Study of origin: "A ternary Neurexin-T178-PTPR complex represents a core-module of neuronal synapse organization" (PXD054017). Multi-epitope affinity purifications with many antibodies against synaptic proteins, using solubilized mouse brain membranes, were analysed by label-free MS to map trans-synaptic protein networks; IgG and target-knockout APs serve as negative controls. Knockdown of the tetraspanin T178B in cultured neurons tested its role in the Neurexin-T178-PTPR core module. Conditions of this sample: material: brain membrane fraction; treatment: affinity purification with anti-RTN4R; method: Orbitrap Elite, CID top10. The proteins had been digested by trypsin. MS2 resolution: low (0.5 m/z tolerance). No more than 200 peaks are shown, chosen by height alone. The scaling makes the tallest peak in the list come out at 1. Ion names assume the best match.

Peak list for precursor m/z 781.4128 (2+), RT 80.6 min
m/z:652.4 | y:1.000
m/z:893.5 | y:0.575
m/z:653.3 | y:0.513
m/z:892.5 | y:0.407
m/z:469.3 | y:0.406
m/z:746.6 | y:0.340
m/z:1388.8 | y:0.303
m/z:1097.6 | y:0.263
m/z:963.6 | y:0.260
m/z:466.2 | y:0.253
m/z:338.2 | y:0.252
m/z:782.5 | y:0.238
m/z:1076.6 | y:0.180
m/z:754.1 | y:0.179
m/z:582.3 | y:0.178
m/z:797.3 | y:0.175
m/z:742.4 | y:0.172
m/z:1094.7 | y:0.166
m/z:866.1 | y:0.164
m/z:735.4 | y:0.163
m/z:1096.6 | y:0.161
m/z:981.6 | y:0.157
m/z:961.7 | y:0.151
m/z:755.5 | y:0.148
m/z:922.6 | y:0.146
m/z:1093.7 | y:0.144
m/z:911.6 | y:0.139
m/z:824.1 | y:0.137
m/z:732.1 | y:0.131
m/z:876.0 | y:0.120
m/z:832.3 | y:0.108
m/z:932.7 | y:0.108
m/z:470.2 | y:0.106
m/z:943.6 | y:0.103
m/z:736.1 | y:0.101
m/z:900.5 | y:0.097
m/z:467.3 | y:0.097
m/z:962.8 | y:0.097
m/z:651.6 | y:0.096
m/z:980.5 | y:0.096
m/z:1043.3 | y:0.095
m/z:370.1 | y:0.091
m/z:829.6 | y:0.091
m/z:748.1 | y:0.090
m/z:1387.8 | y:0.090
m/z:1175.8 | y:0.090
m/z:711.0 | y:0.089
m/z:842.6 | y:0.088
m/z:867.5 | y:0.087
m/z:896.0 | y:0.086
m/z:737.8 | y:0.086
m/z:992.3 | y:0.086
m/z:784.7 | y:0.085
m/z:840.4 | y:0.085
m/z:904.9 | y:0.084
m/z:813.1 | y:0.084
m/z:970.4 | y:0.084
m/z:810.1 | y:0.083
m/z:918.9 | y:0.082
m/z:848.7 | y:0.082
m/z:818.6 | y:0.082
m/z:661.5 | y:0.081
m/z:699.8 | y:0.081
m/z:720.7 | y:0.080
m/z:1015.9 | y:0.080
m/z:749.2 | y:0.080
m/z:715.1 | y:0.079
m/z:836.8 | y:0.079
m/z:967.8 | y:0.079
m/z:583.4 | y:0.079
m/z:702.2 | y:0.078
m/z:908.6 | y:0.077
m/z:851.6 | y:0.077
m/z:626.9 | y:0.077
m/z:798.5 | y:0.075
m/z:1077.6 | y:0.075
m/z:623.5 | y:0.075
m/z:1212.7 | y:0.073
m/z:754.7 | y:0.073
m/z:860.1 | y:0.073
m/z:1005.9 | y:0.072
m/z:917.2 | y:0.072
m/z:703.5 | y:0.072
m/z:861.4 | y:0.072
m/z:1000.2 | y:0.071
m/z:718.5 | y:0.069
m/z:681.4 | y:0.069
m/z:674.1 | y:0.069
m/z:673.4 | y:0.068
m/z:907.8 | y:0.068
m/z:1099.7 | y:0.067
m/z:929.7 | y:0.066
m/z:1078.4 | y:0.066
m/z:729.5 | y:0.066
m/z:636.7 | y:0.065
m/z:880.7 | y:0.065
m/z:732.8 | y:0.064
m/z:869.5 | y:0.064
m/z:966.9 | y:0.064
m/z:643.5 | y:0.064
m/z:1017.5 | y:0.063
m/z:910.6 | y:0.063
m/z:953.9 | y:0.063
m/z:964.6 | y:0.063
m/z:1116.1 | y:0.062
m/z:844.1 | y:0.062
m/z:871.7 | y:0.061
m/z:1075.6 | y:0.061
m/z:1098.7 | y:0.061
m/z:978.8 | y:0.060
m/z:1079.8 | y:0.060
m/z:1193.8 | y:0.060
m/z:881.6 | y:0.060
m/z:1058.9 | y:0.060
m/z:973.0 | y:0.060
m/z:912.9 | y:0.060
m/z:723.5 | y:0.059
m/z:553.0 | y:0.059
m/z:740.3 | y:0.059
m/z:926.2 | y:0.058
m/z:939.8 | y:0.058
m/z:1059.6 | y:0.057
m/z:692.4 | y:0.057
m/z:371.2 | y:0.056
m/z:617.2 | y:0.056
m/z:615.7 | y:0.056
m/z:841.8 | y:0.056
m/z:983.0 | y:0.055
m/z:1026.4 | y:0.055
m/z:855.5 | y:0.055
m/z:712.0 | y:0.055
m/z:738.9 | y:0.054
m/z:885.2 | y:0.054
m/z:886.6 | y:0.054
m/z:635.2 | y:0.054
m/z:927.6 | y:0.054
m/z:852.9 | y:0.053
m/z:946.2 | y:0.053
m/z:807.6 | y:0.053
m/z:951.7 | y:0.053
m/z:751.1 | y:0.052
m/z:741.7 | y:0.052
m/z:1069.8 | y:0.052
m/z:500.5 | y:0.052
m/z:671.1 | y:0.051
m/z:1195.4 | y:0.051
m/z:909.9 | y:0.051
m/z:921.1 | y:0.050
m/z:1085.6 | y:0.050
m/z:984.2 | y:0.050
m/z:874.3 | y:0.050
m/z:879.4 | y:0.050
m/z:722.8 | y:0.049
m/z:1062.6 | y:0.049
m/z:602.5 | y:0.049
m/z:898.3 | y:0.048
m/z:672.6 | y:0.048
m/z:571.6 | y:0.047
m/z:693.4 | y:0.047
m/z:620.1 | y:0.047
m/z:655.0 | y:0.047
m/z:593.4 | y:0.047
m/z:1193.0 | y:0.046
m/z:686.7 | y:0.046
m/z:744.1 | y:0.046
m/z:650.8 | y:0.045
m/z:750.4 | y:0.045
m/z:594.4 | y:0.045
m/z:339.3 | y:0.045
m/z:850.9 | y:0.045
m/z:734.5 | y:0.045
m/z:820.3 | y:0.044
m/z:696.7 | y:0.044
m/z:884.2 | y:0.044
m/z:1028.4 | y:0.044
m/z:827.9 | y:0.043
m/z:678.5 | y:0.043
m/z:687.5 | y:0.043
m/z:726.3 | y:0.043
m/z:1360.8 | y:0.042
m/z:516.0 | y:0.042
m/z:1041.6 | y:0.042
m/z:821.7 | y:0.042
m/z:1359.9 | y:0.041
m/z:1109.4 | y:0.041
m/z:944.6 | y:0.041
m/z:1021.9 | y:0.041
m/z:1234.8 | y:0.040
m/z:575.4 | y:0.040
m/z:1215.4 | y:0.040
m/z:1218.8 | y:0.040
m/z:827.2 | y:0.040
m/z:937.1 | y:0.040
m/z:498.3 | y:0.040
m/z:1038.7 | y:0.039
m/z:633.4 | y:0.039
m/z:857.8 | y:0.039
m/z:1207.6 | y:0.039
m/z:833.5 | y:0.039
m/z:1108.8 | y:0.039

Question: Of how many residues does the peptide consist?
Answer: It has 13 residues.

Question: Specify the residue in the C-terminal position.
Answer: Arginine, written R.

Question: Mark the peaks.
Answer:
mz,ion
338.2,y2
466.2,y3
652.4,y4
980.5,y7
1093.7,y8
732.1,y12 2+
370.1,b4
469.3,b5
582.3,b6
797.3,b8
1096.6,b10
1387.8,b12
1076.6,y8-NH3
892.5,b9-H2O
893.5,b9-NH3
467.3,y3 isotope
470.2,b5 isotope
583.4,b6 isotope
653.3,y4 isotope
1077.6,y8-NH3 isotope

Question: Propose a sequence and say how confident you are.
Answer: [Formyl]-AAAQVLNTLWQYR - 90%

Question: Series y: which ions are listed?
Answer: y2, y3, y4, y7, y8 and y12.

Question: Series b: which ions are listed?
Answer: b4, b5, b6, b8, b10 and b12.

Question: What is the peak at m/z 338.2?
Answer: m/z 338.2: y2, the last 2 residues (YR), charge 1+.